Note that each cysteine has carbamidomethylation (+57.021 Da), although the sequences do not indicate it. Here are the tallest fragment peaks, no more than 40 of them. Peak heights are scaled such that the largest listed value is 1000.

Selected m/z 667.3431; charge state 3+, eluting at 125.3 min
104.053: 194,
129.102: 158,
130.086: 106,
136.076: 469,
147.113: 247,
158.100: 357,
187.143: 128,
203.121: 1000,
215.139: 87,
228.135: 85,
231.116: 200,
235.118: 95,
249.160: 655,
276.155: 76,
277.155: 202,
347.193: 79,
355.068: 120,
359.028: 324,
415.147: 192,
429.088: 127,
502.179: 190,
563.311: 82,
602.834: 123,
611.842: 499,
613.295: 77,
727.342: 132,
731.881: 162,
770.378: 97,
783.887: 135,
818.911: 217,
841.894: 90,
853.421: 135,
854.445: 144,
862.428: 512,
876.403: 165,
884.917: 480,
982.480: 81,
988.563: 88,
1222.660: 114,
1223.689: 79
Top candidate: YISPSDDPHTNLVTEAIK
Confidence in the match: probable
Other possibilities: -
Modifications: none; Chemical formula: C88H138N22O31; Mass error: +8.8 ppm; Intensity explained: 48%; Source protein: Intraflagellar transport protein 88 homolog (IFT88, Q13099); Location: 343-360; Observed mass: 1999.007 Da
Fragment ions: 129.102 y_1-H2O, 130.086 y_1-NH3, 136.076 Y immonium, 147.113 y_1, 228.135 internal-NL, 235.118 internal-PH, 249.160 a_2, 277.155 b_2, 415.147 internal-PSDD, 563.311 y_10++, 602.834 y_11-H2O++, 611.842 y_11++, 770.378 y_14++, 818.911 y_15++, 853.421 y_16-H2O++, 862.428 y_16++, 988.563 y_9, 1222.660 y_11

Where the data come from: In terms of species, the sample is from Homo sapiens. The sample: material: colorectal tissue, microdissected cells (FFPE); clinical group: normal mucosa. The proteins underwent trypsin digestion. Fragmentation type: HCD.